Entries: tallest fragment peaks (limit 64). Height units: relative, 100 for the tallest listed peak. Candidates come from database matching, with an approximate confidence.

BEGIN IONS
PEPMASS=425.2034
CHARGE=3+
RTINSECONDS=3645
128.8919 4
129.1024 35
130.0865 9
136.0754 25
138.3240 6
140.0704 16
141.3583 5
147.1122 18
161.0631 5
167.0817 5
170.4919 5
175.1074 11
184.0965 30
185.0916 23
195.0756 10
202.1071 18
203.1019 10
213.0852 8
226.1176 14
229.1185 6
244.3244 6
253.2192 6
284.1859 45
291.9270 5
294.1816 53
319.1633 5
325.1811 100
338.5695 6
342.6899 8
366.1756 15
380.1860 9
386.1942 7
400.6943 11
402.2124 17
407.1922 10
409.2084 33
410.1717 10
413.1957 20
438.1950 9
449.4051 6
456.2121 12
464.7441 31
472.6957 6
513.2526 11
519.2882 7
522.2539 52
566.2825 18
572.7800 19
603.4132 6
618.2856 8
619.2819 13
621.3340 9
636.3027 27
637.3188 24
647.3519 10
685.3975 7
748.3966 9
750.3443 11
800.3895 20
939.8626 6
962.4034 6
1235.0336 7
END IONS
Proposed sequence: ETDKYK[Succinyl]DFK
Chance of being right: 0.99
Competing matches: n/a
Monoisotopic mass: 1272.5874 Da
Protein's organism: Saccharomyces cerevisiae
Measured neutral mass: 1272.588 Da
Fragment assignments: 129.1024: y1-18, 130.0865: y1-17, 136.0754: immonium Y, 147.1122: y1, 203.1019: a2, 213.0852: b2-18, 294.1816: y2, 319.1633: y4^2, 400.6943: y5^2, 407.1922: int DKY, 409.2084: y3, 456.2121: b4-18, 464.7441: y6^2, 513.2526: y7-18^2, 522.2539: y7^2, 572.7800: y8^2, 637.3188: y4, 800.3895: y5, 962.4034: b7-18

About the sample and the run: Organism of origin: Saccharomyces cerevisiae. Conditions of this sample: material: mitochondria (mitoplasts); genotype: wild type; extract: anti-succinyllysine enrichment. Peptides were produced with trypsin as the protease. Instrument and fragmentation method: LTQ Orbitrap Elite, HCD.